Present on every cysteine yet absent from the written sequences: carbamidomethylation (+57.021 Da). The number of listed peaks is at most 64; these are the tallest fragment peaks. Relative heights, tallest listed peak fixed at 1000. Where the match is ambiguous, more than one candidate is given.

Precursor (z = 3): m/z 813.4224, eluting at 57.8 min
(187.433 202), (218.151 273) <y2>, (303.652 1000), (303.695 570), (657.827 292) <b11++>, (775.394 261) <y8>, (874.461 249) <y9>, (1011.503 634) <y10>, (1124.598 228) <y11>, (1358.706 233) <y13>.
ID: KAELFSQEFPHIHVVQGDGTAK
Probability: 90%
Chemical formula: C110H168N30O33 | Monoisotopic mass: 2437.2390 Da | Mass error: +2.6 ppm | Share of listed intensity explained: 55% | Protein match: Trk system potassium uptake protein TrkA (trkA, A0AAX1K2F9) | Species: Streptococcus mutans | Measured neutral mass: 2437.245 Da | Order not fixed by the main ion series: K1-F9, P10-H11, V15-T20, A21-K22

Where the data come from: Sample origin: Streptococcus mutans serotype C. Conditions of this sample: material: cytoplasmic membrane; medium: Terleckyj defined medium; genotype: wild type. The peptides come from proteins digested with trypsin. Note that the instrument was Q Exactive HF.